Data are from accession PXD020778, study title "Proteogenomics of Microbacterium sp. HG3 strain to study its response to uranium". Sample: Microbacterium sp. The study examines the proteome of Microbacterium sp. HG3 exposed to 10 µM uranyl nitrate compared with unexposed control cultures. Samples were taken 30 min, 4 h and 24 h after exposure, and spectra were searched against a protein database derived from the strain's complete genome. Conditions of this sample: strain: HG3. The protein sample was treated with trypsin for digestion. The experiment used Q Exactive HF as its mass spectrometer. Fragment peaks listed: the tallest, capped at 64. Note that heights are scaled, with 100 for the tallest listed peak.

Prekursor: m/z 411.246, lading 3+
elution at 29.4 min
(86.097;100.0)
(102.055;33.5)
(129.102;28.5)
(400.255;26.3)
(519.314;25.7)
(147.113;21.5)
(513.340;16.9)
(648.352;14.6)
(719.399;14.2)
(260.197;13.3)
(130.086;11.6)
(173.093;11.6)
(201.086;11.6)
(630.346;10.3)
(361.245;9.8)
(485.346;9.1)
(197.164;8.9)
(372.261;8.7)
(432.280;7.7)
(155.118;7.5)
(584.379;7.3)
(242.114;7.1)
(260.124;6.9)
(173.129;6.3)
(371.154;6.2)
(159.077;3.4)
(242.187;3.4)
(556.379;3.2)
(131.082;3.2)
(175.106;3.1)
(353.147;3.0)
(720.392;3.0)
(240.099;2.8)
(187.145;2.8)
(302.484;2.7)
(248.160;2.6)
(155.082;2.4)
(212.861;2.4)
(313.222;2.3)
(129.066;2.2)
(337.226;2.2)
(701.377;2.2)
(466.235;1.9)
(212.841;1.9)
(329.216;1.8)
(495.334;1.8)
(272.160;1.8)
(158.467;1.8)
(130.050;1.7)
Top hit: KLSAIAESATLK
Reliability: 99%
Chemical formula: C54H98N14O18
Matched intensity: 87%
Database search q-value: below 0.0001
Measured neutral mass: 1230.716 Da
Stretches of unproven order: K1-L2
Ion assignments: 86.10 immonium L/I; 102.06 immonium E; 129.10 y1-H2O; 400.26 b4; 519.31 y5; 147.11 y1; 513.34 b5; 648.35 y6; 719.40 y7; 260.20 y2; 130.09 y1-NH3; 173.09 internal AT; 201.09 internal AE; 630.35 y6-H2O; 361.25 y3; 485.35 a5; 372.26 a4; 432.28 y4; 584.38 b6; 242.11 internal SAT-H2O; 260.12 internal SAT; 159.08 internal SA; 242.19 b2; 556.38 a6; 131.08 internal SA-CO; 155.08 internal AT-H2O; 701.38 y7-H2O; 329.22 b3; 495.33 b5-H2O; 272.16 internal LSA